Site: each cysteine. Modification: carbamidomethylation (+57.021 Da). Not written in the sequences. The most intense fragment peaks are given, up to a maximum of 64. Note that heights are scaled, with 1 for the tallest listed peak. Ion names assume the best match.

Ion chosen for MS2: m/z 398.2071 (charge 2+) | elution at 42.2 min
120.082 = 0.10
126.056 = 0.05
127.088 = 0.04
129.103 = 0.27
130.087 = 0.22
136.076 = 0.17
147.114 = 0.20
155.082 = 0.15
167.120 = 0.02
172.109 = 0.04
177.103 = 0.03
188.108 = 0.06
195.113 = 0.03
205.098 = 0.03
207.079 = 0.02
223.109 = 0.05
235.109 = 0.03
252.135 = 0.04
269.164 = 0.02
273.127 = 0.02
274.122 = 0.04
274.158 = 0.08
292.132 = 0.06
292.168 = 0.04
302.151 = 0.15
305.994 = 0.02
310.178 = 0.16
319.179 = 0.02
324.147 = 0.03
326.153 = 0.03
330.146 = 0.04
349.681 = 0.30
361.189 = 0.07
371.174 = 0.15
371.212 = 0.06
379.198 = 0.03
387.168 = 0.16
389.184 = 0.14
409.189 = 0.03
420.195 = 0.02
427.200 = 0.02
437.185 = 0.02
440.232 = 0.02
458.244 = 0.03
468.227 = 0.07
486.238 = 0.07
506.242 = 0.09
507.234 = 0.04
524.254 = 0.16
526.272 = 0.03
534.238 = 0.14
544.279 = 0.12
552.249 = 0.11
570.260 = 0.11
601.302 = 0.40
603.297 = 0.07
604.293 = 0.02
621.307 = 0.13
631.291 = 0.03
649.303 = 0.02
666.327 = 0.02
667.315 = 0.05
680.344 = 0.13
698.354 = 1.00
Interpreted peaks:
y1+ 147.114
y2+ 310.178
y4+ 544.279
y5+ 601.302
y6+ 698.354
y6++ 349.681
b2+ 195.113
b3+ 252.135
b5+ 486.238
b6+ 649.303
y1-H2O+ 129.103
y1-NH3+ 130.087
y2-H2O+ 292.168
y3-H2O+ 379.198
y4-H2O+ 526.272
y6-H2O+ 680.344
b2-H2O+ 177.103
b5-H2O+ 468.227
b6-H2O+ 631.291
a2+ 167.120
a5+ 458.244
a6+ 621.307
int. PG-CO 127.088
int. PG 155.082
int. GF 205.098
int. FS 235.109
int. GFS-H2O 274.122
int. GFS 292.132
int. PGF 302.151
int. PGFS 389.184
int. PGFSY 552.249
imm. F 120.082
imm. Y 136.076
Candidate: PPGFSYK [firm, 98%]
Mods: none | Formula: C39H54N8O10 | Calculated mass: 794.3963 Da | Explained intensity: 72% | Neutral mass: 794.400 Da | Stretches of unproven order: F4-S5

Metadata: The sample material stems from Homo sapiens. Fragmentation | HCD.